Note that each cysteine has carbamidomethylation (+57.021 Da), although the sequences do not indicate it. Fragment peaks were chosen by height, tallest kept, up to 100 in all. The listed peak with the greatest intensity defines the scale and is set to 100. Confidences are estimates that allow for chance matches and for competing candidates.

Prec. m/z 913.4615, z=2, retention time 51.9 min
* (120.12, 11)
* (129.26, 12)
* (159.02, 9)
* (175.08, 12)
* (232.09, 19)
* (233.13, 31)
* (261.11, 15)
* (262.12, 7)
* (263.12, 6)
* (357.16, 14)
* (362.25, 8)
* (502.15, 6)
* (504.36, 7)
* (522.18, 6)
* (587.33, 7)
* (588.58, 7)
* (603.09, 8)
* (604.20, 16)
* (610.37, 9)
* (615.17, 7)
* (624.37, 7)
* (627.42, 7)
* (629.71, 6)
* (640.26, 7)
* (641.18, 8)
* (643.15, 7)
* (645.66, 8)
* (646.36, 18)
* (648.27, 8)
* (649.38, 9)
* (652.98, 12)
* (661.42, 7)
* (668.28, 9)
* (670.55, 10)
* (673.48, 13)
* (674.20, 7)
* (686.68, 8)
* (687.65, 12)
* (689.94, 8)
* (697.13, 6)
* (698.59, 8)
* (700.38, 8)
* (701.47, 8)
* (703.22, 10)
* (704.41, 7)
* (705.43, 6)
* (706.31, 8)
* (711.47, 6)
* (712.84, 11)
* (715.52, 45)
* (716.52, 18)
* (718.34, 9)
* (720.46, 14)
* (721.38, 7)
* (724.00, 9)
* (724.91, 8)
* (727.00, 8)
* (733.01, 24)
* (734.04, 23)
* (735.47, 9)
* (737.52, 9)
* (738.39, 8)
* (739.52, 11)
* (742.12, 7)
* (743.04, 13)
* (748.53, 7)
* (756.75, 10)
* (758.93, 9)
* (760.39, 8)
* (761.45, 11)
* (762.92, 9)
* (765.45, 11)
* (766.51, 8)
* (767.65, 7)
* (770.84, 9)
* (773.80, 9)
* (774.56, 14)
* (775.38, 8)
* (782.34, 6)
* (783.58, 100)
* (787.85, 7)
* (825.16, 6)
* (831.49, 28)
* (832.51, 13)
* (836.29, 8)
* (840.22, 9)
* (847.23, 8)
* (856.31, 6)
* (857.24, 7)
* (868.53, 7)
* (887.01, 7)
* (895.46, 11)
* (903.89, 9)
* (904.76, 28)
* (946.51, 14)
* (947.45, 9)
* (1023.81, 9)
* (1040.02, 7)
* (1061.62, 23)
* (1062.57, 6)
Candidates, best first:
- FITCGSVDDGKSTLIGR, 0.99
Elemental formula: C77H128N22O27S | Error: +2.4 ppm | Explained intensity: 33% | Bond coverage: 11 of 16 | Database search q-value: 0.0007 | Observed mass: 1824.908 Da | Order not fixed by the main ion series: F1-I2, S6-V7, S12-I15
Interpreted peaks:
y1	175.08
y2	232.09
a2	233.13
b2	261.11
b3	362.25
b4-H2O	504.36
b4	522.18
y12++	624.37
y6	646.36
b6-H2O	648.27
y13++	652.98
b7	765.45
y7	774.56
y7 isotope	775.38
y15++	783.58
y8	831.49
y8 isotope	832.51
y9	946.51
y9 isotope	947.45
y10	1061.62
y10 isotope	1062.57

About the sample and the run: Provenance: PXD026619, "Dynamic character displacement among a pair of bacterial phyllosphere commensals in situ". The study's record names Rhizobium sp. Leaf68 and Sphingomonas sp. Leaf257. Cell pellets lysed in urea with sonication, reduced, alkylated, trypsin digested, C18 desalted; analysed by nanoUPLC on Orbitrap Fusion Tribrid, 3% ACN/0.1% FA resolubilization. Proteins were digested with trypsin. Recorded with HCD fragmentation (instrument: Orbitrap Fusion). Low-resolution MS/MS; allow 0.5 m/z on fragment masses.